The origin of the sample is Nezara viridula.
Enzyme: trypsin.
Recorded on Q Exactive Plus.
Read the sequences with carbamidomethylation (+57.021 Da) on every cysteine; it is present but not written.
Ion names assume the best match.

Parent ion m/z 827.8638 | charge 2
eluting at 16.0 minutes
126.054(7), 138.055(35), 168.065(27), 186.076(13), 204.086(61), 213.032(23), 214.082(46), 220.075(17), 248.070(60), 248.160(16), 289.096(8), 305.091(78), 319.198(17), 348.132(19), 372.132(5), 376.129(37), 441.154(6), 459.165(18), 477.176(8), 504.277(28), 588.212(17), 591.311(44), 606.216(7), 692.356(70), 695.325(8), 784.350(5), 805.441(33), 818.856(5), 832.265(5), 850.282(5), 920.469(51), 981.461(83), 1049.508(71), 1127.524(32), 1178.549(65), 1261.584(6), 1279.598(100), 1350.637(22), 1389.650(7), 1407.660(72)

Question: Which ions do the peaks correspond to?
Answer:
mz,ion
248.160,y2 +TK
319.198,y3 +A
504.277,y5 +GQ
591.311,y6 +S
692.356,y7 +T
805.441,y8 +I
920.469,y9 +D
1049.508,y10 +E
1178.549,y11 +E
1279.598,y12 +T
1350.637,y13 +A
1407.660,y14 +G
784.350,y15^2 +C
248.070,b2 +SC
305.091,b3 +G
376.129,b4 +A
477.176,b5 +T
606.216,b6 +E
850.282,b8 +ED
1261.584,y12-H2O
1389.650,y14-H2O
695.325,y14-H2O^2
459.165,b5-H2O
588.212,b6-H2O
220.075,a2
348.132,a4
818.856,precursor-H2O^2
289.096,internal CGA

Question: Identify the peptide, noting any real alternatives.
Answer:
#1 SCGATEEDITSGQATK - 0.99

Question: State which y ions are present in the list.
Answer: y2, y3, y5, y6, y7, y8, y9, y10, y11, y12, y13, y14 and y15.

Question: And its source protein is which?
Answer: COP9 signalosome complex subunit 3 (NEZAVI_LOCUS7973, A0A9P0MM45), residues 418 to 433.

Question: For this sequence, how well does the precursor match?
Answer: The theoretical m/z is 827.8649, which gives an error of -1.3 ppm.